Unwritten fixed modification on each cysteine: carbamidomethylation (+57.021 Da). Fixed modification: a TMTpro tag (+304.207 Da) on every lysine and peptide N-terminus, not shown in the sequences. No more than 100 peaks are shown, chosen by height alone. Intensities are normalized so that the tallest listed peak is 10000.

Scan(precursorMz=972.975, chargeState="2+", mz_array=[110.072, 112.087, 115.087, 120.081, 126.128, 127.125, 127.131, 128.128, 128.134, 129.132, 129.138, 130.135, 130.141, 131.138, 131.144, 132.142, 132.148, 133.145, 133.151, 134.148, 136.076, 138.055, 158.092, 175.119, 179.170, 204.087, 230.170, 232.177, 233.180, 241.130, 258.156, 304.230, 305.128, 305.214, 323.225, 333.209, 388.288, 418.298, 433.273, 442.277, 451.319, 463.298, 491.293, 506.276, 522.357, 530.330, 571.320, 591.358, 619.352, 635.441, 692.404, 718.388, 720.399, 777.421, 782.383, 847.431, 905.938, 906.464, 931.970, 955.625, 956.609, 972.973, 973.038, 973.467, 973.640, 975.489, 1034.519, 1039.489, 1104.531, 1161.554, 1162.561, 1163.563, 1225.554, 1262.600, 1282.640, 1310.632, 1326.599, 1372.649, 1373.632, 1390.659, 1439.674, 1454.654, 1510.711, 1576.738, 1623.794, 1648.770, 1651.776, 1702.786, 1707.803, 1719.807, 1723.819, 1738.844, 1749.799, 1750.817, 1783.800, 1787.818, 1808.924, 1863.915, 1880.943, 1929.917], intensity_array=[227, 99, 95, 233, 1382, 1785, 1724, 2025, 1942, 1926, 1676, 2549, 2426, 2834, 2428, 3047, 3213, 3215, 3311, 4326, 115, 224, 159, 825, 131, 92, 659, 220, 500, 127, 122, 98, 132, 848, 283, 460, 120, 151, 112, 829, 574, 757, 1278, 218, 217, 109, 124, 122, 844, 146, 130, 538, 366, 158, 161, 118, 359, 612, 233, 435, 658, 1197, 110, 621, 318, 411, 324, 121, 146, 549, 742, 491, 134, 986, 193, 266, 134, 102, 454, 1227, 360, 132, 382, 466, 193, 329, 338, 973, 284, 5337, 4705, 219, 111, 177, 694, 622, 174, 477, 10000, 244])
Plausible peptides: {"WQTGEQEFEALM[+15.9949]R": "high, 99%"}
Modified residues: oxidation on M12 | Formula: C79[13C]7H130N20[15N]2O27S | Protein match: Alpha-adducin (ADD1, A0A9F2R4E5) | Position in protein: 369-381 | Taxon: Python bivittatus | Neutral mass: 1943.935 Da | Residues the ladder does not order: none
Peak assignments: imm R-NH3 at 112.087; imm F at 120.081; reporter at 126.128; reporter at 127.125; reporter at 127.131; reporter at 128.128; reporter at 128.134; reporter at 129.132; reporter at 129.138; reporter at 130.135; reporter at 130.141; reporter at 131.138; reporter at 131.144; reporter at 132.142; reporter at 132.148; reporter at 133.145; reporter at 133.151; reporter at 134.148; y_1-NH3+ at 158.092; y_1+ at 175.119; y_2-CH4SO+ at 258.156; y_2-NH3+ at 305.128; whole tag at 305.214; y_4-CH4SO+ at 442.277; a_1+ at 463.298; b_1+ at 491.293; y_4+ at 506.276; y_5-CH4SO+ at 571.320; a_2+ at 591.358; b_2+ at 619.352; a_3+ at 692.404; y_6-CH4SO+ at 718.388; b_3+ at 720.399; b_4+ at 777.421; y_6+ at 782.383; y_7-CH4SO+ at 847.431; b_5+ at 906.464; p++ at 972.973; p++ isotope at 973.467; y_8-CH4SO+ at 975.489; b_6+ at 1034.519; y_8+ at 1039.489; y_9-CH4SO+ at 1104.531; y_10-CH4SO+ at 1161.554; y_10-CH4SO+ isotope at 1162.561; y_10-CH4SO+ 2nd isotope at 1163.563; y_10+ at 1225.554; y_11-CH4SO+ at 1262.600; a_8+ at 1282.640; b_8+ at 1310.632; y_11+ at 1326.599; y_12-CH4SO+ at 1390.659; b_9+ at 1439.674; y_12+ at 1454.654; b_10+ at 1510.711; b_11+ at 1623.794

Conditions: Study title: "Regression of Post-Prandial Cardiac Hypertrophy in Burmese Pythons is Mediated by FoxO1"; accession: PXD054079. The sample analysed here came from Python bivittatus. Recorded for this sample: material: heart ventricle tissue; mixed: pooled feeding timepoints (TMT multiplex). The digest was prepared with trypsin. These spectra were measured on Q Exactive HF-X. Charge deconvolution was applied to those fragments whose charge was readable.